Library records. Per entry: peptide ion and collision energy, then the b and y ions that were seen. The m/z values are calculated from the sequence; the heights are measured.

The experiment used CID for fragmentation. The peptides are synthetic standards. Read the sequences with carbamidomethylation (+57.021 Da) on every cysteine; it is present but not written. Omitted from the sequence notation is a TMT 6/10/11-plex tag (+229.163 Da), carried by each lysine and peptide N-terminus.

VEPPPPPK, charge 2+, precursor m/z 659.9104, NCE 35
329.239|0.20 "b1"
334.221|0.12 "y4²⁺"
376.276|0.09 "y1"
382.747|0.11 "y5²⁺"
431.273|0.13 "y6²⁺"
458.281|1.00 "b2"
473.328|0.17 "y2"
555.334|0.12 "b3"
570.381|0.18 "y3"
652.387|0.04 "b4"
667.434|0.63 "y4"
749.440|0.02 "b5"
764.487|0.19 "y5"
861.540|0.61 "y6"
990.582|0.04 "y7"

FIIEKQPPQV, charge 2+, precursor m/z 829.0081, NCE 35
343.198|0.10 "y3"
377.239|0.11 "b1"
440.250|0.58 "y4"
490.323|0.13 "b2"
545.357|0.07 "b5²⁺"
568.309|0.01 "y5"
603.407|0.09 "b3"
609.387|0.60 "b6²⁺"
640.892|0.01 "y9²⁺"
657.913|0.23 "b7²⁺"
706.439|0.02 "b8²⁺"
732.449|0.17 "b4"
770.469|0.55 "b9²⁺"
925.567|0.13 "y6"
1054.609|0.11 "y7"
1089.707|0.18 "b5"
1167.693|0.12 "y8"
1217.766|1.00 "b6"
1280.778|0.08 "y9"
1314.819|0.01 "b7"

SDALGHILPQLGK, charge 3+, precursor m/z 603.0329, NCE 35
273.694|0.01 "y3²⁺"
337.724|0.01 "y4²⁺"
376.276|0.28 "y1"
386.250|0.54 "y5²⁺"
405.719|0.52 "b6²⁺"
432.229|0.05 "b2"
433.297|0.30 "y2"
442.792|0.13 "y6²⁺"
462.261|0.73 "b7²⁺"
499.334|0.02 "y7²⁺"
503.266|0.02 "b3"
518.803|0.72 "b8²⁺"
546.381|0.25 "y3"
567.329|0.06 "b9²⁺"
616.350|0.03 "b4"
631.359|0.08 "b10²⁺"
652.916|0.03 "y10²⁺"
673.372|0.11 "b5"
674.440|0.08 "y4"
688.435|0.27 "y11²⁺"
716.411|0.06 "b12²⁺"
771.493|1.00 "y5"
810.431|0.09 "b6"
884.577|0.12 "y6"
923.515|0.08 "b7"
997.661|0.01 "y7"
1036.599|0.25 "b8"

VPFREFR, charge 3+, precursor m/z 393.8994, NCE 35
175.119|0.12 "y1"
304.169|0.05 "y4²⁺"
322.187|0.82 "y2"
329.239|0.74 "b1"
365.234|0.32 "b4²⁺"
377.703|0.02 "y5²⁺"
426.291|0.31 "b2"
429.755|1.00 "b5²⁺"
451.230|0.28 "y3"
503.290|0.32 "b6²⁺"
573.360|0.17 "b3"
851.452|0.02 "y6"

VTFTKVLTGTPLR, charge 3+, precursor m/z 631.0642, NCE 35
329.239|0.18 "b1"
385.256|0.08 "y3"
430.286|0.06 "b2"
486.303|0.03 "y4"
518.334|0.44 "b5²⁺"
543.325|0.12 "y5"
567.868|0.48 "b6²⁺"
577.355|0.05 "b3"
607.395|0.11 "y9²⁺"
624.410|0.21 "b7²⁺"
644.373|0.20 "y6"
657.919|0.12 "y10²⁺"
674.934|0.26 "b8²⁺"
678.402|0.05 "b4"
703.445|0.26 "b9²⁺"
731.453|0.42 "y11²⁺"
753.968|0.56 "b10²⁺"
757.457|0.20 "y7"
781.977|1.00 "y12²⁺"
802.495|0.02 "b11²⁺"
856.525|0.12 "y8"
859.037|0.52 "b12²⁺"
1405.882|0.03 "b9"

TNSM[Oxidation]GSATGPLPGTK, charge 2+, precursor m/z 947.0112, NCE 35
376.276|0.08 "y1"
631.398|1.00 "y4"
841.534|0.17 "y6"
894.419|0.17 "b7"
898.556|0.25 "y7"
995.467|0.17 "b8"
999.604|0.17 "y8"
1052.488|0.08 "b9"
1262.625|0.42 "b11"

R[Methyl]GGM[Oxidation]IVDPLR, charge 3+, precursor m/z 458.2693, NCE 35
175.119|0.03 "y1"
385.256|0.48 "y3"
387.728|0.03 "b5²⁺"
437.263|0.74 "b6²⁺"
494.776|1.00 "b7²⁺"
500.283|0.01 "y4"
543.302|0.03 "b8²⁺"
599.351|0.02 "y5"

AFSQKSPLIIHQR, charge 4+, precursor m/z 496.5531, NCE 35
175.119|0.03 "y1"
220.622|0.13 "y3²⁺"
277.164|0.18 "y4²⁺"
303.178|0.12 "y2"
321.863|0.02 "y8³⁺"
333.706|0.14 "y5²⁺"
390.248|0.03 "y6²⁺"
438.774|0.28 "y7²⁺"
440.236|1.00 "y3"
440.949|0.15 "y9³⁺"
448.276|0.08 "b2"
482.290|0.15 "y8²⁺"
483.635|0.11 "y10³⁺"
510.816|0.29 "b5²⁺"
512.646|0.02 "y11³⁺"
535.308|0.06 "b3"
553.320|0.69 "y4"
554.332|0.89 "b6²⁺"
561.012|0.11 "b11³⁺"
561.668|0.02 "y12³⁺"
602.858|0.03 "b7²⁺"
603.698|0.07 "b12³⁺"
659.400|0.94 "b8²⁺"
663.366|0.02 "b4"
666.405|0.39 "y5"
715.942|0.45 "b9²⁺"
772.484|0.19 "b10²⁺"
779.489|0.05 "y6"
876.541|0.10 "y7"
963.573|0.01 "y8"

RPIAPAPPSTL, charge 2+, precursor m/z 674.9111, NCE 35
233.150|0.02 "y2"
320.182|0.02 "y3"
382.753|0.07 "b5²⁺"
386.271|0.12 "b1"
417.234|0.06 "y4"
418.271|0.11 "b6²⁺"
466.798|0.15 "b7²⁺"
514.287|1.00 "y5"
515.324|0.48 "b8²⁺"
558.840|0.13 "b9²⁺"
585.324|0.02 "y6"
596.408|0.09 "b3"
609.364|0.16 "b10²⁺"
667.445|0.11 "b4"
682.377|0.05 "y7"
753.414|0.05 "y8"
764.498|0.03 "b5"
835.535|0.85 "b6"
932.588|0.04 "b7"
963.551|0.05 "y10"
1116.673|0.03 "b9"

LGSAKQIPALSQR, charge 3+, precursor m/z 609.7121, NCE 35
175.119|0.01 "y1"
303.178|0.01 "y2"
343.254|0.09 "b1"
390.210|0.04 "y3"
400.276|0.04 "b2"
458.305|0.21 "b5²⁺"
487.308|0.04 "b3"
503.294|0.04 "y4"
522.334|0.76 "b6²⁺"
558.345|0.04 "b4"
574.331|0.18 "y5"
578.876|1.00 "b7²⁺"
627.403|0.03 "b8²⁺"
635.396|0.07 "y9²⁺"
662.921|0.43 "b9²⁺"
671.383|0.91 "y6"
714.430|0.07 "y11²⁺"
719.463|0.21 "b10²⁺"
742.941|0.29 "y12²⁺"
762.979|0.21 "b11²⁺"
784.468|0.10 "y7"
827.009|0.29 "b12²⁺"
912.526|0.06 "y8"
1043.661|0.01 "b6"
1156.745|0.04 "b7"

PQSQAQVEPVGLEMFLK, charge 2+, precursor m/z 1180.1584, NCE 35
376.276|0.13 "y1"
455.282|0.06 "b2"
489.360|0.10 "y2"
542.314|0.07 "b3"
636.428|0.10 "y3"
670.372|0.27 "b4"
741.409|0.24 "b5"
745.928|0.01 "y11²⁺"
767.469|0.20 "y4"
809.957|0.01 "y12²⁺"
869.468|0.57 "b6"
896.511|0.13 "y5"
953.021|0.02 "y15²⁺"
968.536|0.52 "b7"
1009.595|0.05 "y6"
1066.617|0.38 "y7"
1097.579|1.00 "b8"
1165.685|0.02 "y8"
1194.632|0.04 "b9"
1262.738|0.97 "y9"
1293.700|0.20 "b10"
1350.721|0.06 "b11"
1391.781|0.37 "y10"
1463.806|0.08 "b12"
1490.849|0.19 "y11"
1592.848|0.10 "b13"
1618.908|0.09 "y12"
1689.945|0.13 "y13"
1723.889|0.06 "b14"
1818.003|0.02 "y14"
1870.957|0.07 "b15"
1905.035|0.06 "y15"
1984.041|0.08 "b16"

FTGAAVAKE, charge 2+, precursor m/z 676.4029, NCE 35
377.239|0.37 "b1"
409.253|0.06 "y6²⁺"
478.286|0.19 "b2"
488.287|0.01 "y8²⁺"
505.318|0.27 "y2"
535.308|0.19 "b3"
576.355|0.53 "y3"
602.876|1.00 "b8²⁺"
606.345|0.57 "b4"
677.382|0.06 "b5"
746.461|0.33 "y5"
776.450|0.43 "b6"
817.498|0.14 "y6"
847.488|0.24 "b7"
874.520|0.44 "y7"
975.567|0.64 "y8"

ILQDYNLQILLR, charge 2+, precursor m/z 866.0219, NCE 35
288.203|0.01 "y2"
343.254|0.29 "b1"
401.287|0.04 "y3"
456.338|0.23 "b2"
514.371|0.05 "y4"
584.397|0.19 "b3"
642.430|0.06 "y5"
699.424|1.00 "b4"
755.514|0.07 "y6"
869.557|0.04 "y7"
976.530|0.22 "b6"
1032.620|0.95 "y8"
1089.614|0.12 "b7"
1147.647|0.26 "y9"
1217.673|0.17 "b8"
1275.706|0.29 "y10"
1330.757|0.12 "b9"
1388.790|0.57 "y11"
1443.841|0.10 "b10"
1556.925|0.11 "b11"

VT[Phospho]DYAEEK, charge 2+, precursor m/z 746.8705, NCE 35
329.239|0.11 "b1"
376.276|0.19 "y1"
505.318|0.22 "y2"
510.253|0.11 "b2"
625.280|0.43 "b3"
634.361|0.14 "y3"
705.398|0.26 "y4"
788.343|0.13 "b4"
859.380|0.11 "b5"
868.461|0.93 "y5"
983.488|1.00 "y6"
988.423|0.11 "b6"
1117.465|0.10 "b7"
1164.502|0.04 "y7"